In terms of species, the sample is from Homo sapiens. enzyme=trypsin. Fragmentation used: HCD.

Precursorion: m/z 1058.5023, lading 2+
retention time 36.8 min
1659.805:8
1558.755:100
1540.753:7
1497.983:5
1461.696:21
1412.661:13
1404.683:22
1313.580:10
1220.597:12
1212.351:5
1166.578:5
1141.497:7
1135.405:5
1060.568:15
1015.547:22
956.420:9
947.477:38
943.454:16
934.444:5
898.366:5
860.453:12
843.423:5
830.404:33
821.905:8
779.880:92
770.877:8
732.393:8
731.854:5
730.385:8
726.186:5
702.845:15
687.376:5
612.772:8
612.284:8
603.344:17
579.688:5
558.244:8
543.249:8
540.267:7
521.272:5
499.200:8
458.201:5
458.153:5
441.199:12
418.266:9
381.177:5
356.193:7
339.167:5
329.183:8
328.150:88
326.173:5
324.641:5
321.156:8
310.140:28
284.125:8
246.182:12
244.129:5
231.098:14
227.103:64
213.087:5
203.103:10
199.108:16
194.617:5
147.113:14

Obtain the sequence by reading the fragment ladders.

The precursor sits at m/z 1058.5023 with charge 2+, so the neutral mass is 2114.990 Da.

Starting from water plus a proton (19.018), the y series reads from the C-terminus:
y1 147.113: +128.095 = K
y2 246.182: +99.069 = V
y4 418.266: +172.084 = a gap, perhaps A + T
y6 603.344: +185.078 = a gap, perhaps A + N, or G + Q
y7 732.393: +129.049 = E
y8 860.453: +128.060 = Q
y9 947.477: +87.024 = S
y10 1060.568: +113.091 = L/I
y11 1220.597: +160.029 = C(+57.02)
y13 1404.683: +184.086 = a gap, perhaps P + S
y14 1461.696: +57.013 = G
y15 1558.755: +97.059 = P
y16 1659.805: +101.050 = T
How far from the last y ion to MH+? 456.19 = an unresolved gap

b series, N-terminal end first, starting from the mass of a proton (1.007):
b2 231.098: +230.091 = a gap, perhaps E + T, or M + V
b3 328.150: +97.052 = P
b5 558.244: +230.094 = a gap, perhaps E + T, or M + V

Joining the ladders at b 328.150 and y 1659.805: 129.05 = E

Result: {230.091}PETPG{184.086}C[Carbamidomethyl]LSQE{185.078}{172.084}VK, incomplete where a mass is shown. Each L may be isoleucine.

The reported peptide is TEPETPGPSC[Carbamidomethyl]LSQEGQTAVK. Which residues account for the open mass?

230.091: TE, 230.090 by calculation
184.086: PS, 184.085 by calculation
185.078: GQ, 185.080 by calculation
172.084: TA, 172.085 by calculation
Total: 2114.979 Da calculated, 2114.990 Da from the precursor.

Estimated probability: 99%
Ions assigned:
147.113 → y1
199.108 → internal TP
203.103 → a2
213.087 → b2-H2O
227.103 → internal EP
231.098 → b2
246.182 → y2
310.140 → b3-H2O
328.150 → b3
329.183 → internal LSQ
339.167 → internal PGPS
418.266 → y4
499.200 → internal PGPSC[Carbamidomethyl]
558.244 → b5
603.344 → y6
612.284 → internal PGPSC[Carbamidomethyl]L
702.845 → y13 2+
732.393 → y7
770.877 → y15-H2O 2+
779.880 → y15 2+
830.404 → y16 2+
843.423 → y8-NH3
860.453 → y8
934.444 → y18-H2O 2+
943.454 → y18 2+
947.477 → y9
1060.568 → y10
1220.597 → y11
1404.683 → y13
1461.696 → y14
1540.753 → y15-H2O
1558.755 → y15
1659.805 → y16